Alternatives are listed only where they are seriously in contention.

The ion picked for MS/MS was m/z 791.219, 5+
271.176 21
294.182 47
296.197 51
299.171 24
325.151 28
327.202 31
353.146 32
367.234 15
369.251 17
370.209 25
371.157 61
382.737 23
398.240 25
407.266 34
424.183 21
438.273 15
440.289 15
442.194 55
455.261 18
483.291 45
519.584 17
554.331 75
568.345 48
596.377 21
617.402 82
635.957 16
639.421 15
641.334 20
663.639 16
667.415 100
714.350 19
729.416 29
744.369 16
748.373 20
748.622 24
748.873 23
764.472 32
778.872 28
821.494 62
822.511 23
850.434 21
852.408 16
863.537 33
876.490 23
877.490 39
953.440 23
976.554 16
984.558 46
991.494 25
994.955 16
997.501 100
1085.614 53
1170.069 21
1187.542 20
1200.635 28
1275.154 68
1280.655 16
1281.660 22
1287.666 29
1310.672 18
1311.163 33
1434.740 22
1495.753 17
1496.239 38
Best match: AIAIAAGVPVVPGTDAPITSLHEAHEFSN(+0.98)TYGFPIIFK (prob. 0.98)
Modifications: deamidation on N29; Intensity explained: 58%; Backbone bonds with an ion: 20 of 37; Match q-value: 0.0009; Taxon: Homo sapiens; Residues the ladder does not order: A1-I4, A6-G7, P12-D15, P17-I18, T19-E26, P34-I35, F37-K38
Identified fragments: 294.182 is y2; 296.197 is int. VPV; 299.171 is int. AAGV; 327.202 is int. AIAA; 369.251 is b4; 371.157 is int. PGTD; 382.737 is y6^2+; 407.266 is y3; 440.289 is b5; 442.194 is int. PGTDA; 568.345 is b7; 617.402 is y5; 639.421 is a8; 667.415 is b8; 764.472 is b9; 821.494 is y7; 850.434 is y22^3+; 863.537 is b10; 984.558 is y8; 997.501 is y27^3+; 1085.614 is y9; 1170.069 is y20^2+; 1200.635 is y10; 1275.154 is y22^2+; 1287.666 is y11; 1310.672 is y23^2+; 1311.163 is y23^2+ M+1; 1434.740 is y12; 1495.753 is y27^2+

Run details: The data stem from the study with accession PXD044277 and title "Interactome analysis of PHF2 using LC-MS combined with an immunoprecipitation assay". Organism of origin: Homo sapiens. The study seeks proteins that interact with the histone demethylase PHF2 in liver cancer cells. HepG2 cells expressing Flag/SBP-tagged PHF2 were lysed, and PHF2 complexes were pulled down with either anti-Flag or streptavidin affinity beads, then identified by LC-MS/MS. The sample: strain: HepG2; material: cells; genotype: overexpression of Flag/SBP-tagged PHF2; extract: streptavidin affinity pull-down; treatment: bait: Flag/SBP-PHF2. The proteins were cleaved with trypsin. Tandem mass spectra were obtained on Q Exactive by means of HCD fragmentation.